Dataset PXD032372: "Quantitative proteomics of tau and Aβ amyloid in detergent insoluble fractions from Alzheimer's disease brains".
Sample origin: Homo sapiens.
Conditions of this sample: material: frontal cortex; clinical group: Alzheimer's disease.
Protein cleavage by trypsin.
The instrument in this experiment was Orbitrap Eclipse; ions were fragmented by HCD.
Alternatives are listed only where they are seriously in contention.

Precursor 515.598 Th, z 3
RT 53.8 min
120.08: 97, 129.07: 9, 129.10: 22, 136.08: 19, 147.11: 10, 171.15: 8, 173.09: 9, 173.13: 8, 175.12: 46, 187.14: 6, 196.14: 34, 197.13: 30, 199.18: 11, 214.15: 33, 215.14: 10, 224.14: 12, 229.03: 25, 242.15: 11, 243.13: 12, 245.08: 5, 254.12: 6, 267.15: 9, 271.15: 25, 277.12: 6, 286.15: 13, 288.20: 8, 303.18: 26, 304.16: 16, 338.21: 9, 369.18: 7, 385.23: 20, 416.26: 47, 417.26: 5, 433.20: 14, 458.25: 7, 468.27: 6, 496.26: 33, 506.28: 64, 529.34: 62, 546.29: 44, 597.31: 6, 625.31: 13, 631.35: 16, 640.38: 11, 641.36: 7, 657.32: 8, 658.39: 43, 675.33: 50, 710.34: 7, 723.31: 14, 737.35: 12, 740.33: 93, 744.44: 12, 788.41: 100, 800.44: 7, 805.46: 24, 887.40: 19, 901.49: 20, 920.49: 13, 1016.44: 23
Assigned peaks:
175.12  y1
303.18  y2
416.26  y3
529.34  y4
658.39  y5
805.46  y6
920.49  y7
271.15  b2
496.26  b4
625.31  b5
740.33  b6
887.40  b7
1016.44  b8
286.15  y2-NH3
640.38  y5-H2O
641.36  y5-NH3
254.12  b2-NH3
723.31  b6-NH3
597.31  a5
214.15  int IQ-CO
215.14  int EL-CO
242.15  int IQ
243.13  int EL
277.12  int FE
120.08  imm F
Peptide matches:
1. RNPQEDFELIQR	0.99
PTMs: none
Molecular formula: C66H105N21O22
Monoisotopic mass: 1543.7743 Da
Cleavages seen: 9 of 11
Protein's organism: Homo sapiens
Precursor neutral mass: 1543.772 Da
Stretches of unproven order: R1-N2, P3-Q4